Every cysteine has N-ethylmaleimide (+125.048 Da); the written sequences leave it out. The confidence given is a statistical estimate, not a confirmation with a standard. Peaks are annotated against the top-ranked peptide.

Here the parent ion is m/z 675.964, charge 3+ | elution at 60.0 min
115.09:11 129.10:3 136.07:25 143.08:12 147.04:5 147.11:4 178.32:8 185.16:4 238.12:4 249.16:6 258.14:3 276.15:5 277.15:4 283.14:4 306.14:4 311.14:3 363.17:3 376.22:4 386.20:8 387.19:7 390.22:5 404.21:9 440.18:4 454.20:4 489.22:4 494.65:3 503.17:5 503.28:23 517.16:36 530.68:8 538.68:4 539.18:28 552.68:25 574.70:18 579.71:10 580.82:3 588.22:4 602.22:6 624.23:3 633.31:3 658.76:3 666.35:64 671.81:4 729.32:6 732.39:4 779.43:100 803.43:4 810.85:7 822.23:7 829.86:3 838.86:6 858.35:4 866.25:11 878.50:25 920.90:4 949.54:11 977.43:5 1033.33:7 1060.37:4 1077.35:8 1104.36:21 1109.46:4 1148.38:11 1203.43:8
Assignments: 147.11: y1 +K, 276.15: y2 +E, 404.21: y3 +Q, 503.28: y4 +V, 666.35: y5 +Y, 779.43: y6 +L, 390.22: y6 2+, 878.50: y7 +V, 949.54: y8 +A, 580.82: y10 2+ +PN, 143.08: b2 +AA, 306.14: b3 +Y, 866.25: b8, 1077.35: b10 +PN, 1148.38: b11 +A, 129.10: y1-H2O, 258.14: y2-H2O, 386.20: y3-H2O, 387.19: y3-NH3, 115.09: a2, 249.16: internal LY-CO, 277.15: internal LY, 283.14: internal PNA, 376.22: internal VLY, 136.07: imm Y
Best candidate: AAYTYDAGPNAVLYVQEK plus an iron(III) ion in place of three protons (+52.911 Da), site not determined
Match confidence: fairly confident, 90%

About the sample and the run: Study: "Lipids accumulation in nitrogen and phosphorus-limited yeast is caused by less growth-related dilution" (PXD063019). The study's record names Yarrowia lipolytica and Rhodotorula toruloides. Conditions of this sample: strain: IFO0880; material: cells; method: label-free data-dependent acquisition, Orbitrap Fusion Lumos. The protease here was trypsin. Fragmentation type: HCD.